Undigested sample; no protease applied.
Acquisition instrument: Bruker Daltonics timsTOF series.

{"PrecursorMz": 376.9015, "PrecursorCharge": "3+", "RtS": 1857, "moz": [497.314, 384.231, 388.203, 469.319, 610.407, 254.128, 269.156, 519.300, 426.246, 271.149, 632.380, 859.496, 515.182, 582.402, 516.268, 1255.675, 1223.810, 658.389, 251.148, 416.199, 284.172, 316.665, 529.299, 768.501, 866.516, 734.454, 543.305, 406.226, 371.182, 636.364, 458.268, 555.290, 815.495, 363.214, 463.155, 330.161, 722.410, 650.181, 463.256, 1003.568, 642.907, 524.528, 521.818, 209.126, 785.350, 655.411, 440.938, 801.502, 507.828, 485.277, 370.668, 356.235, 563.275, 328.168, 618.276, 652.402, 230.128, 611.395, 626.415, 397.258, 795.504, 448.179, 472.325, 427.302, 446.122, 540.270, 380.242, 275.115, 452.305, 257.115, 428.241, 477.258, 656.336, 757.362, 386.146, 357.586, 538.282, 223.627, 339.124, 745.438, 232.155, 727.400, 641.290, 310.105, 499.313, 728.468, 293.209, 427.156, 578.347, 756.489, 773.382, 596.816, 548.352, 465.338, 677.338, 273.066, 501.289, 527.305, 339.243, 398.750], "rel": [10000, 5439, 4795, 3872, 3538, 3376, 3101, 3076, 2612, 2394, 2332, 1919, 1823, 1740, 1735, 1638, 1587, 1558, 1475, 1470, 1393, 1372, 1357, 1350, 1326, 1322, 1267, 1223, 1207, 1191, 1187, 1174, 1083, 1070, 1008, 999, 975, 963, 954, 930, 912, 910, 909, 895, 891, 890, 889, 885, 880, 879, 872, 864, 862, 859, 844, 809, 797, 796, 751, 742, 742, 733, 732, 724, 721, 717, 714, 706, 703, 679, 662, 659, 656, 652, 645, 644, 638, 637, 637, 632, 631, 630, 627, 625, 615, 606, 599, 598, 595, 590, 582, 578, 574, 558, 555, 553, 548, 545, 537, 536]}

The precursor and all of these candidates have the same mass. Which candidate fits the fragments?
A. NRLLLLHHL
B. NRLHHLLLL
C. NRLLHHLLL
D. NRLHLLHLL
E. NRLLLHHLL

Choose A, NRLLLLHHL. Matching b and y ions: 10 for A, 4 for B, 6 for C, 4 for D and 8 for E.

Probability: 0.99
Matched peaks:
251.15: y2-H2O
254.13: b2-NH3
269.16: y2
271.15: b2
356.24: a3
384.23: b3
388.20: y3-H2O
406.23: y3
469.32: a4
497.31: b4
499.31: b8++
501.29: y4-H2O
507.83: y8++
519.30: y4
582.40: a5
610.41: b5
632.38: y5